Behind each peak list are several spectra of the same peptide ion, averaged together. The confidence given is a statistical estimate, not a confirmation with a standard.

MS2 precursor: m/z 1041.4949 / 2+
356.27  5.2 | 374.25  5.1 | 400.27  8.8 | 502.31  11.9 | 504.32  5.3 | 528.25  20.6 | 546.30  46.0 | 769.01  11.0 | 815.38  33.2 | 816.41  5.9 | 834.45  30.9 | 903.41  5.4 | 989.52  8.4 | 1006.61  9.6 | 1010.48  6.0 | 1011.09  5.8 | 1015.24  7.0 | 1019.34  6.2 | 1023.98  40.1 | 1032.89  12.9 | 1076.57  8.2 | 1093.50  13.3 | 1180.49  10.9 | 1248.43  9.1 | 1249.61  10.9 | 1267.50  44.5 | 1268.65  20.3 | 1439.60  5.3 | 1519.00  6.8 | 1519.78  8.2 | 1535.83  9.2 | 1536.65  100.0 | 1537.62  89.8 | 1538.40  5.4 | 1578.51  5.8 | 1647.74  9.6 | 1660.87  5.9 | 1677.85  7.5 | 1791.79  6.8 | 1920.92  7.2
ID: [+144.1021]-ATTQPGDSSSGDNSEVNK[+144.1021] (prob. 99%)
PTMs: an iTRAQ 4-plex tag on the N-terminus and an iTRAQ 4-plex tag on K18 | Matched intensity: 79% | Bond coverage: 10 of 17 | Order not shown by the fragments: A1-Q4, G6-D7, G11-D12, N13-E15
Fragment ions:
504.32 → y3
834.45 → y6
1006.61 → y8
1093.50 → y9
1180.49 → y10
1267.50 → y11
1439.60 → y13
1536.65 → y14
769.01 → y14^2+
546.30 → b4
815.38 → b7
989.52 → b9
1076.57 → b10
1248.43 → b12
1578.51 → b15
1677.85 → b16
1791.79 → b17
1249.61 → y11-18
1519.78 → y14-17
1647.74 → y15-17
400.27 → b3-18
528.25 → b4-18
1660.87 → b16-17
1268.65 → y11 iso1
1537.62 → y14 iso1

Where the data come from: Source organism: Arabidopsis thaliana. Fragmentation = CID. Low-resolution MS/MS; allow 0.5 m/z on fragment masses.